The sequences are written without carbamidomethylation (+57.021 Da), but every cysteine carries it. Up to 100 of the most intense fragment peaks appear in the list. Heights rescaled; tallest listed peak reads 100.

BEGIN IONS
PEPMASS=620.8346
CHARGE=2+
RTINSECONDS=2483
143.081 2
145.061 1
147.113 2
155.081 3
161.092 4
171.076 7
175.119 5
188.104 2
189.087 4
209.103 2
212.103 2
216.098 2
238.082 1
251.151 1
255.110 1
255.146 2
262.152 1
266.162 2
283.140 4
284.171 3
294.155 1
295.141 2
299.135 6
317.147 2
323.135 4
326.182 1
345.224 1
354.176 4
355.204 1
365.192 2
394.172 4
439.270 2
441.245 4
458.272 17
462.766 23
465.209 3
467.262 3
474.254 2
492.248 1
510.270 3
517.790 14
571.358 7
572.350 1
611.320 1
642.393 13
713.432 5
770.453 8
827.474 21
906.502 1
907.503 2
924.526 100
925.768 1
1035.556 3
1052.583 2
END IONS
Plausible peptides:
  TSQPGGAALP[+15.9949]GLR | 0.90
Modified residues: oxidation on P10
Formula: C52H89N17O18
Precursor error: -2.0 ppm
Share of listed intensity explained: 81%
Bond coverage: 10 of 12
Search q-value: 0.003
Protein: Latent-transforming growth factor beta-binding protein 1 (Ltbp1, Q8CG19)
Location: 83-95
Protein's organism: Mus musculus
Stretches of unproven order: T1-S2, G11-L12
Peak labels:
- 143.081: internal AA
- 155.081: internal PG
- 161.092: a2
- 171.076: b2-H2O
- 175.119: y1
- 188.104: internal SQ-CO
- 189.087: b2
- 212.103: internal PGG
- 216.098: internal SQ
- 283.140: internal QPG
- 299.135: b3-H2O
- 317.147: b3
- 345.224: y3
- 354.176: internal PGGAA
- 441.245: y4-NH3
- 458.272: y4
- 462.766: y10(2+)
- 467.262: internal PGGAAL
- 571.358: y5
- 642.393: y6
- 713.432: y7
- 770.453: y8
- 827.474: y9
- 907.503: y10-NH3
- 924.526: y10
- 1035.556: y11-NH3
- 1052.583: y11

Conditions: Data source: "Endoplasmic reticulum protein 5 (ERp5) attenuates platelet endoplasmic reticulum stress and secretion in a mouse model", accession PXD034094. Taxonomy: Mus musculus. The sample: genotype: wild type; material: platelet releasate; treatment: thrombin 0.5 U/ml; time: 5 min; sex: male. The enzyme used for digestion was trypsin. MS/MS on Q Exactive HF, fragmentation by HCD.